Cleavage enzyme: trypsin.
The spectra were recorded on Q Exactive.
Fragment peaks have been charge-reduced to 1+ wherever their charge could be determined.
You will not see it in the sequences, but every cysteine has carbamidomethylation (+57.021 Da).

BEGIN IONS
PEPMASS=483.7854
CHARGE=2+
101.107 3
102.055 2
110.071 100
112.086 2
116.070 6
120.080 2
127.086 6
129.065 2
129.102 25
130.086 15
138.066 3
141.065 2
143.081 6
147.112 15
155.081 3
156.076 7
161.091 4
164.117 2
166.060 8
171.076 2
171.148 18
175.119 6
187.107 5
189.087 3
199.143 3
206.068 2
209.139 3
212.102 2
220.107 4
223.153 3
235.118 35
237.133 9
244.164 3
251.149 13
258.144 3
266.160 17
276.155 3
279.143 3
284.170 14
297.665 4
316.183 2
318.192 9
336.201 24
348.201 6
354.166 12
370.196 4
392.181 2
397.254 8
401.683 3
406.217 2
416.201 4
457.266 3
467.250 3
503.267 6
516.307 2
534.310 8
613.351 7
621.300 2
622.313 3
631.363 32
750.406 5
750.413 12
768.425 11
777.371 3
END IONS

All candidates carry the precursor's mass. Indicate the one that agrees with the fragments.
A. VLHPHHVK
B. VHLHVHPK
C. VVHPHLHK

Pick C, VVHPHLHK.

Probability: 0.99
Ions assigned:
110.071,immonium H
235.118,int. HP
631.363,y5
129.102,y1-18
336.201,b3
171.148,a2
266.160,y2-18
147.112,y1
130.086,y1-17
284.170,y2
251.149,int. HL
768.425,y6
318.192,b3-18
237.133,int. VH
534.310,y4
397.254,y3
348.201,int. PHL
223.153,int. HL-28
199.143,b2
101.107,immonium K
209.139,int. VH-28
316.183,y5^2+